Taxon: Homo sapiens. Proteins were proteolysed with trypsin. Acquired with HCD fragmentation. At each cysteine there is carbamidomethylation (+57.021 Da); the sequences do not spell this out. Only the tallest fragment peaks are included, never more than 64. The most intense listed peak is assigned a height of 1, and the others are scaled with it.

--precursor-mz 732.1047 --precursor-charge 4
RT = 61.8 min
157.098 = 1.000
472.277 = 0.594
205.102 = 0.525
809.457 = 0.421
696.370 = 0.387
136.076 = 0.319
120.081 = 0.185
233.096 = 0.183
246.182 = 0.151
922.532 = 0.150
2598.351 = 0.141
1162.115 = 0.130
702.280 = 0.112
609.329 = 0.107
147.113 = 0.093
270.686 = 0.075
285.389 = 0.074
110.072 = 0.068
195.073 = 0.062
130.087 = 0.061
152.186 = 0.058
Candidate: TMETLHLEYFEEAMNYLLSHPEVK via the M+1 peak [0.90]
Elemental formula: C132H198N30O41S2 | Calculated monoisotopic mass: 2923.3772 Da | Explained intensity: 66% | Residues the ladder does not order: T1-M2, E3-Y16, P21-E22
Assigned peaks: {"immonium H": 110.072, "immonium F": 120.081, "y1-NH3": 130.087, "immonium Y": 136.076, "y1": 147.113, "a2": 205.102, "b2": 233.096, "y2": 246.182, "y4": 472.277, "y5": 609.329, "y6": 696.370, "y7": 809.457, "y8": 922.532}